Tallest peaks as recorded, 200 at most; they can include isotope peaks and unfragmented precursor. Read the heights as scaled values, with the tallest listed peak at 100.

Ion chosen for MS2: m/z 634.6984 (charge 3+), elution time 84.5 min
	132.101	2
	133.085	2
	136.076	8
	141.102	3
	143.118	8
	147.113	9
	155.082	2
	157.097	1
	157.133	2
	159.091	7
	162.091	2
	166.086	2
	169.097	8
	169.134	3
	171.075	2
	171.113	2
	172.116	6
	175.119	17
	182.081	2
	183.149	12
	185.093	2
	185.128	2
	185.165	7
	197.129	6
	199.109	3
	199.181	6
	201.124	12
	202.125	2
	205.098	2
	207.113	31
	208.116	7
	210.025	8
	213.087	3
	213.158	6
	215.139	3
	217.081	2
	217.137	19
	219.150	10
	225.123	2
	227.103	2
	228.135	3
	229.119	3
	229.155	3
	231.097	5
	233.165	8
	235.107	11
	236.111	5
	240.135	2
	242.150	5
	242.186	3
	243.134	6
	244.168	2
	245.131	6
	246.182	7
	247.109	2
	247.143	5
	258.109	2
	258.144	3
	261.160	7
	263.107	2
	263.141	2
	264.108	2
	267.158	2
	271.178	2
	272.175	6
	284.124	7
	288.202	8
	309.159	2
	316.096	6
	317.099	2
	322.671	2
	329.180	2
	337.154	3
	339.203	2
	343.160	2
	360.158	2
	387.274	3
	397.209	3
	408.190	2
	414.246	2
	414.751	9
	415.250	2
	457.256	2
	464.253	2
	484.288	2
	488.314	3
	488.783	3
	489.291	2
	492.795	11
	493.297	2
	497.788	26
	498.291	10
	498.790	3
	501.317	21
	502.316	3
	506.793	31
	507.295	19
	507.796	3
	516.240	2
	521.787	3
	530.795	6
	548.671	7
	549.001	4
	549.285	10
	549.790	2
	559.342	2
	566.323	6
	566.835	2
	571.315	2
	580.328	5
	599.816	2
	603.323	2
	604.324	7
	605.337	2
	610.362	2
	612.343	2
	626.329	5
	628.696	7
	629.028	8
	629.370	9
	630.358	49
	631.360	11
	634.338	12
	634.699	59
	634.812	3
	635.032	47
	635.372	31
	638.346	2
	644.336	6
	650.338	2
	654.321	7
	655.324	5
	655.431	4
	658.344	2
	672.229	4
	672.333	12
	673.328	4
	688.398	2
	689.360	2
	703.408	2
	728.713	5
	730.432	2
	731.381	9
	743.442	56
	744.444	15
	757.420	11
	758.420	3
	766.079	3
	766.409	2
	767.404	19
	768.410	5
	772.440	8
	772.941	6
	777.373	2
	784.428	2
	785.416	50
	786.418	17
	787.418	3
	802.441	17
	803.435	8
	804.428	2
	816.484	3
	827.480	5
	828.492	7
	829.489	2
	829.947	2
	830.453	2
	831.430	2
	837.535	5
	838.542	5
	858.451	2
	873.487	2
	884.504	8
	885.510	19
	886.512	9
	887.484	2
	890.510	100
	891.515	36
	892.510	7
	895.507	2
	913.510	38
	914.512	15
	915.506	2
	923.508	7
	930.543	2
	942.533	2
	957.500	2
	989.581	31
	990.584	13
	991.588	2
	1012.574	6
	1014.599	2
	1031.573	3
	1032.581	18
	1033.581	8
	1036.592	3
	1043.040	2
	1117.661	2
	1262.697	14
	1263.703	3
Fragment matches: y7 890.510; precursor^3 634.699; y6 743.442; b7 785.416; y5 630.358; precursor^3 iso1 635.032; b8 913.510; y7 iso1 891.515; y8 989.581; b9^2 506.793; precursor^3 iso2 635.372; b9-H2O^2 497.788; y4 501.317; b9^2 iso1 507.295; b7-H2O 767.404; y1 175.119; b7 iso1 786.418; y6 iso1 744.444; b8 iso1 914.512; y8 iso1 990.584; b6 672.333; a7 757.420; y5 iso1 631.360; internal-VF-CO 219.150; b9-H2O^2 iso1 498.291; internal-FL-CO 233.165; precursor-H2O^3 iso1 629.028; y2 288.202; internal-FL 261.160; y7 iso2 892.510; b6-H2O 654.321; y14^3 548.671; precursor-H2O^3 628.696; internal-LE 243.134; a6 644.336; b9 1012.574; b6-H2O iso1 655.324; internal-VF 247.143; b7-H2O iso1 768.410; b10^2 580.328; a2 231.097; y14^3 iso1 549.001; b7 iso2 787.418; internal-LE-CO 215.139; a7 iso1 758.420; b9^2 iso2 507.796; b9-H2O^2 iso2 498.790; y4 iso1 502.316; internal-LK 242.186; y3 387.274; internal-TRGV 414.246; b8^2 457.256; y7-NH3 873.487; b8-H2O 895.507; y4-NH3 484.288; b4 516.240; internal-LE-H2O 225.123; y9^2 559.342; y2-NH3 271.178; y8 iso2 991.588; y5-H2O 612.343; internal-ENV 343.160; internal-GV 157.097
Call: EETRGVLKVFLENVIR [high, 99%]
Modified residues: none
Elemental formula: C85H144N24O25
Calculated mass: 1901.0734 Da
Matched intensity: 58%
Order not shown by the fragments: T3-R4, G5-V6

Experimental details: The sample analysed here came from Homo sapiens. Conditions of this sample: material: lung tissue; clinical group: lung adenocarcinoma tumor; method: nanoLC-MS/MS, Q Exactive Plus, data-dependent, label-free. Fragmentation = HCD.